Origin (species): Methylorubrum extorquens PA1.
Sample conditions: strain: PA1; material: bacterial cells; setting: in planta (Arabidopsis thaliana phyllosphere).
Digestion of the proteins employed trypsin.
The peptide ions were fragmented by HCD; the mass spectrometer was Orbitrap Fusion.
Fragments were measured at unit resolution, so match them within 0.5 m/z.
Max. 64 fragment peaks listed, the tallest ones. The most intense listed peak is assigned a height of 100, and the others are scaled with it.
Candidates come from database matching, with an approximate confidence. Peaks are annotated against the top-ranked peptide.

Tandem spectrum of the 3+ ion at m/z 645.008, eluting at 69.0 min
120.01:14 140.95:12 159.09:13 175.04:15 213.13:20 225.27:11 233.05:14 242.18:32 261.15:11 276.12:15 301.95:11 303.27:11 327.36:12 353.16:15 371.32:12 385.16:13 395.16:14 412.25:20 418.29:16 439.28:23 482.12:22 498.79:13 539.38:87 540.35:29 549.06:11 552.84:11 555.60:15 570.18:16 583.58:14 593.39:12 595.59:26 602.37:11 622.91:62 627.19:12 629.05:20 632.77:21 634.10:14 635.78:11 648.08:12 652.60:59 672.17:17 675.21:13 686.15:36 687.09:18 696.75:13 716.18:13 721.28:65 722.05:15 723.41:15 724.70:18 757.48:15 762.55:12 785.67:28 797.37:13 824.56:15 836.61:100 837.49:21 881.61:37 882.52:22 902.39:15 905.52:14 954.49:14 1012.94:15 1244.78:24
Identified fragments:
| m/z | ion |
|---|---|
| 175.04 | y1 |
| 225.27 | b2-NH3 |
| 242.18 | b2 |
| 353.16 | b3-H2O |
| 371.32 | b3 |
| 395.16 | y3 |
| 482.12 | y4 or y10-H2O 2+ |
| 539.38 | y5 |
| 540.35 | y5 iso1 |
| 555.60 | b11 2+ |
| 652.60 | y6 |
| 723.41 | y7 |
| 824.56 | y8 |
| 881.61 | y9 |
| 882.52 | y9 iso1 |
Proposed peptides:
1. LQEAETPALVGTALGSGYR, near certain
Modified residues: none; Elemental formula: C84H137N23O29; Theoretical neutral mass: 1931.9953 Da; Backbone bonds with an ion: 9 of 18; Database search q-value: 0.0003; Measured neutral mass: 1932.002 Da; Order not shown by the fragments: L1-Q2, A4-V10, G15-S16, G17-Y18